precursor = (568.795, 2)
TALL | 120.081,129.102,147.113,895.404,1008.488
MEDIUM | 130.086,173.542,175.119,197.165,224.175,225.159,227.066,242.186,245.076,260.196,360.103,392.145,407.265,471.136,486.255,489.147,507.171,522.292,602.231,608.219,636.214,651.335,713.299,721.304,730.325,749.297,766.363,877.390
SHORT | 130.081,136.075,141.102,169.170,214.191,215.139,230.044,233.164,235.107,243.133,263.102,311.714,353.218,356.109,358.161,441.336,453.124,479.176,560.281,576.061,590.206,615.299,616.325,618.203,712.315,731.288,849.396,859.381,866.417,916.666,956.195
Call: KLEDEDFLK
Confidence: 99%
Competing matches: none in contention
Mods: none; Formula: C51H81N11O18; Calculated monoisotopic mass: 1135.5761 Da; Bond coverage: 8 of 8; Residues the ladder does not order: none
Annotation: 147.113 is y(1)+, 260.196 is y(2)+, 407.265 is y(3)+, 522.292 is y(4)+, 651.335 is y(5)+, 766.363 is y(6)+, 895.404 is y(7)+, 1008.488 is y(8)+, 242.186 is b(2)+, 486.255 is b(4)+, 615.299 is b(5)+, 730.325 is b(6)+, 877.390 is b(7)+, 129.102 is y(1)-H2O+, 130.086 is y(1)-NH3+, 224.175 is b(2)-H2O+, 225.159 is b(2)-NH3+, 353.218 is b(3)-H2O+, 712.315 is b(6)-H2O+, 713.299 is b(6)-NH3+, 859.381 is b(7)-H2O+, 214.191 is a(2)+, 849.396 is a(7)+, 560.281 is p-NH3++, 215.139 is LE-CO internal, 227.066 is ED-H2O internal, 235.107 is DF-CO internal, 243.133 is LE internal, 245.076 is ED internal, 263.102 is DF internal, 358.161 is LED internal, 360.103 is DED internal, 392.145 is EDF internal, 489.147 is EDED internal, 507.171 is DEDF internal, 120.081 is imm(F)

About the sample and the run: Proteins were proteolysed with trypsin. What were the spectra measured on? Orbitrap Fusion.